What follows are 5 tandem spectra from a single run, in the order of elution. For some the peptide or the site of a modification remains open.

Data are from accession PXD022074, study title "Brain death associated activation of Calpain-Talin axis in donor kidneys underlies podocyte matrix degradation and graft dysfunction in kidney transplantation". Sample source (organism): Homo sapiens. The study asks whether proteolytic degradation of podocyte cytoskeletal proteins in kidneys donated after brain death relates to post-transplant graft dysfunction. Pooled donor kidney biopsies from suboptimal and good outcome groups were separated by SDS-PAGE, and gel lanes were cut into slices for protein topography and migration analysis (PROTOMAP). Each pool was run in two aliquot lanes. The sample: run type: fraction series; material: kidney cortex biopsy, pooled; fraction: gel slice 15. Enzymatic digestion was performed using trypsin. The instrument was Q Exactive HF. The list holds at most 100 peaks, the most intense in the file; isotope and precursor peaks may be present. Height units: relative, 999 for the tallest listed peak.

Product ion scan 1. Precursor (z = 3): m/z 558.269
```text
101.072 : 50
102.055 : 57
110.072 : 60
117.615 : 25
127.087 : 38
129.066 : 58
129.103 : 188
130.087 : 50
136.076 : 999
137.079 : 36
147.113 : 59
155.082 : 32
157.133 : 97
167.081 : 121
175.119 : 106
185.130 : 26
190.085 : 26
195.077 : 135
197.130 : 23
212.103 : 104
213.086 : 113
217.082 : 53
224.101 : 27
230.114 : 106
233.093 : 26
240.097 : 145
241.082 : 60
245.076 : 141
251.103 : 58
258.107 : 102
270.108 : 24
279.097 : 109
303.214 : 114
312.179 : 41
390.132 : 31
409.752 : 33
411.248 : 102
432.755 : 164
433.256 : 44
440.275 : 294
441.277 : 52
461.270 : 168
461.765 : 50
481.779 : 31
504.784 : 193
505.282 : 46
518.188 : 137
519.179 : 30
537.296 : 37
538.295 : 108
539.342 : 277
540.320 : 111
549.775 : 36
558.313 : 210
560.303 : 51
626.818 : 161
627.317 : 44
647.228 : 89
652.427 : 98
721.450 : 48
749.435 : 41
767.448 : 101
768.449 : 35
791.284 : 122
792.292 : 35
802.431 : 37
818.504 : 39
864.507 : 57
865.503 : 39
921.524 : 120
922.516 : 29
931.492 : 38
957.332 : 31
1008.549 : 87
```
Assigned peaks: 147.113 [y1+]; 303.214 [y2+]; 440.275 [y3+]; 539.342 [y4+]; 652.427 [y5+]; 767.448 [y6+]; 864.507 [y7+]; 432.755 [y7++]; 921.524 [y8+]; 461.270 [y8++]; 1008.549 [y9+]; 504.784 [y9++]; 626.818 [y11++]; 258.107 [b2+]; 129.103 [y1-H2O+]; 130.087 [y1-NH3+]; 749.435 [y6-H2O+]; 560.303 [y10-H2O++]; 240.097 [b2-H2O+]; 241.082 [b2-NH3+]; 518.188 [b4-H2O+]; 519.179 [b4-NH3+]; 647.228 [b5-H2O+]; 791.284 [b7-H2O+]; 101.072 [a1+]; 230.114 [a2+]; 127.087 [int(GP-CO)]; 155.082 [int(GP)]; 195.077 [int(PS[Formyl]-H2O)]; 213.086 [int(PS[Formyl])]; 217.082 [int(ES)]; 245.076 [int(DE)]; 251.103 [int(YD-CO)]; 270.108 [int(GPS[Formyl])]; 279.097 [int(YD)]; 102.055 [immonium E]; 110.072 [immonium H]; 136.076 [immonium Y]; 137.079 [immonium Y isotope]; 433.256 [y7++ isotope]; 441.277 [y3+ isotope]; 505.282 [y9++ isotope]; 627.317 [y11++ isotope]; 768.449 [y6+ isotope]; 792.292 [b7-H2O+ isotope]; 865.503 [y7+ isotope]
Best hit: QEYDESGPS[Formyl]IVHRK
How sure: high, 90%
Not ruled out: none
Explained intensity: 76% | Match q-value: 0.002

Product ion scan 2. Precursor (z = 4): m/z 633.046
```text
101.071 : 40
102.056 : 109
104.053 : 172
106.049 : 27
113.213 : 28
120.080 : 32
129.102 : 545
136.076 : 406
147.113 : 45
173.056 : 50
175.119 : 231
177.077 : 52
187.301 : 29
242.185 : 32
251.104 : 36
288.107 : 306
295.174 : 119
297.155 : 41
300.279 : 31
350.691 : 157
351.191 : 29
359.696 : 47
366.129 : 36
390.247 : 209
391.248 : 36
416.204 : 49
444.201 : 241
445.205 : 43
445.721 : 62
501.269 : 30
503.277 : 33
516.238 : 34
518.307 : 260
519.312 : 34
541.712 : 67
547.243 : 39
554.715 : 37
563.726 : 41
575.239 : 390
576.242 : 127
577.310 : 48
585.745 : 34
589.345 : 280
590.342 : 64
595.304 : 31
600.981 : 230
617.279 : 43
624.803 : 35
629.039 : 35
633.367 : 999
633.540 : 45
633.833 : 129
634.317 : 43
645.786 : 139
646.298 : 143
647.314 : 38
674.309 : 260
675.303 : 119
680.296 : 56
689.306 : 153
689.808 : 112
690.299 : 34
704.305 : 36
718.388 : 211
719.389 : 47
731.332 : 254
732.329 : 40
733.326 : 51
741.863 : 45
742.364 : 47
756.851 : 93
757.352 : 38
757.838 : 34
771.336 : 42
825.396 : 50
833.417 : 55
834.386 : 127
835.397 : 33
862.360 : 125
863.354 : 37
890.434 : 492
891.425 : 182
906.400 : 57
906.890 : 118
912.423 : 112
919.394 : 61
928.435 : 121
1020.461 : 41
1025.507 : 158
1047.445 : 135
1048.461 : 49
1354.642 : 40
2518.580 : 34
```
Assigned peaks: no assignments
Best hit: no reliable match

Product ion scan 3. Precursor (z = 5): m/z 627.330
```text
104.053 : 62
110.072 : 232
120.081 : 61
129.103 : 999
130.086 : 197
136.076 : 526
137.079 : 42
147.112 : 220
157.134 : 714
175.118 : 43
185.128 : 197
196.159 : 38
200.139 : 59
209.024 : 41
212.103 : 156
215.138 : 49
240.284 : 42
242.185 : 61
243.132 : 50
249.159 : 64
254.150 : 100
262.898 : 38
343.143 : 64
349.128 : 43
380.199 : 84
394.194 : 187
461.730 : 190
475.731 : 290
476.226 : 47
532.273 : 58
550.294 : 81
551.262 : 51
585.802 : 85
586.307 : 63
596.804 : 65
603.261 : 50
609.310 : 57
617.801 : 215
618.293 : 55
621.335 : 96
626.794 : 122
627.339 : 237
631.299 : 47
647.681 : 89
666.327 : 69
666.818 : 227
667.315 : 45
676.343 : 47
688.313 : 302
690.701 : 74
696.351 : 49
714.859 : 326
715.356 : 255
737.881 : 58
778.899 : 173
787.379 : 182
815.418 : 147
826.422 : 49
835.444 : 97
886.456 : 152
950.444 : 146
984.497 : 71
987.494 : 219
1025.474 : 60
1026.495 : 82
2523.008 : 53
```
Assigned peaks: 147.112 [y1+]; 550.294 [y4+]; 621.335 [y5+]; 815.418 [y7+]; 886.456 [y8+]; 987.494 [y9+]; 609.310 [y11++]; 666.327 [y12++]; 714.859 [y13++]; 778.899 [y14++]; 835.444 [y15++]; 647.681 [y18+++]; 690.701 [y19+++]; 185.128 [b2+]; 551.262 [b5+]; 688.313 [b6+]; 787.379 [b7+]; 394.194 [b7++]; 950.444 [b8+]; 475.731 [b8++]; 532.273 [b9++]; 129.103 [y1-H2O+]; 130.086 [y1-NH3+]; 666.818 [b12-H2O++]; 157.134 [a2+]; 212.103 [int(PN)]; 215.138 [int(TL)]; 242.185 [int(LK)]; 243.132 [int(LE)]; 343.143 [int(PNM)]; 104.053 [immonium M]; 110.072 [immonium H]; 136.076 [immonium Y]; 137.079 [immonium Y isotope]; 667.315 [b12-H2O++ isotope]; 715.356 [y13++ isotope]
Best hit: ALNDHHVYLEGTLLKPNMVTAGHAC[Carbamidomethyl]TK[Methyl]K
How sure: high, 85%
Not ruled out: none
Explained intensity: 75% | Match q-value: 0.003

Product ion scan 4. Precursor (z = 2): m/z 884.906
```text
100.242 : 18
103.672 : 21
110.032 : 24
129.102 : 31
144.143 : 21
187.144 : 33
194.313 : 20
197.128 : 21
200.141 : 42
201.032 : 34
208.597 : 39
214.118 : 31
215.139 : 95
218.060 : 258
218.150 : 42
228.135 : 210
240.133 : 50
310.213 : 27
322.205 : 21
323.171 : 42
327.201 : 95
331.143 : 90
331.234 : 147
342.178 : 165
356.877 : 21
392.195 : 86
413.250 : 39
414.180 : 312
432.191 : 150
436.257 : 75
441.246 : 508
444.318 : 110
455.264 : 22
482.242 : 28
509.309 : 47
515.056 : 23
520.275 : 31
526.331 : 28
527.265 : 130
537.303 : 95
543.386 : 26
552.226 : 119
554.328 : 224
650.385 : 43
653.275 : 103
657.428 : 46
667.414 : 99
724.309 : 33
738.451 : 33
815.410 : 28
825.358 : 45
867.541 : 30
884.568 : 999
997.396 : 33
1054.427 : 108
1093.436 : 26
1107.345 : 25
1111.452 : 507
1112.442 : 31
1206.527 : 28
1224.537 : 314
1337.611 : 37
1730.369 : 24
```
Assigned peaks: 218.150 [y2+]; 392.195 [y3+]; 552.226 [y4+]; 653.275 [y5+]; 724.309 [y6+]; 825.358 [y7+]; 997.396 [y9+]; 1054.427 [y10+]; 1111.452 [y11+]; 1224.537 [y12+]; 1337.611 [y13+]; 218.060 [b2+]; 331.143 [b3+]; 432.191 [b4+]; 129.102 [y1-H2O+]; 200.141 [y2-H2O+]; 1093.436 [y11-H2O+]; 1206.527 [y12-H2O+]; 414.180 [b4-H2O+]; 527.265 [b5-H2O+]; 187.144 [int(IT-CO)]; 197.128 [int(IT-H2O)]; 215.139 [int(IT)]; 228.135 [int(IGG)]
Best hit: GC[Carbamidomethyl]ITIIGGGDTATC[Carbamidomethyl]C[Propionamide]AK
How sure: moderate, 75%
Not ruled out: none

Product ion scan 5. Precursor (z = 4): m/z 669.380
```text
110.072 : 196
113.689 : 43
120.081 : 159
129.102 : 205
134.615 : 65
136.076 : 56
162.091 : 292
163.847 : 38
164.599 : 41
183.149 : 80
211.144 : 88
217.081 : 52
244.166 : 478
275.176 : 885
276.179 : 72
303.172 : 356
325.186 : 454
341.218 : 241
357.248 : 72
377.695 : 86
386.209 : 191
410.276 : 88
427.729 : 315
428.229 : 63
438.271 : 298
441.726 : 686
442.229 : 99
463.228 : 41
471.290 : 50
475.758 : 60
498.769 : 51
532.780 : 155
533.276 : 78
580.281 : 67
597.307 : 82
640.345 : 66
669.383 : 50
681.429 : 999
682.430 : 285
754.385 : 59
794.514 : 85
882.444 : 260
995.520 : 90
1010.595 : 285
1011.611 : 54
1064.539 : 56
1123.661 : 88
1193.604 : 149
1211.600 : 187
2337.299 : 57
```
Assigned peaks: 303.172 [b2+]; 640.345 [b5+]; 754.385 [b6+]; 377.695 [b6++]; 882.444 [b7+]; 441.726 [b7++]; 995.520 [b8+]; 1211.600 [b10+]; 1064.539 [b9-H2O+]; 532.780 [b9-H2O++]; 1193.604 [b10-H2O+]; 597.307 [b10-H2O++]; 275.176 [a2+]; 183.149 [int(IP-CO)]; 211.144 [int(IP)]; 217.081 [int(SE)]; 325.186 [int(PLN)]; 341.218 [int(LNL)]; 438.271 [int(IPLN)]; 110.072 [immonium H]; 136.076 [immonium Y]; 276.179 [a2+ isotope]; 442.229 [b7++ isotope]
Best hit: [Delta:H(2)C(2)]-LYLSHNQLSEIPLNLPKSLAELR
How sure: very low, 35%
Not ruled out: none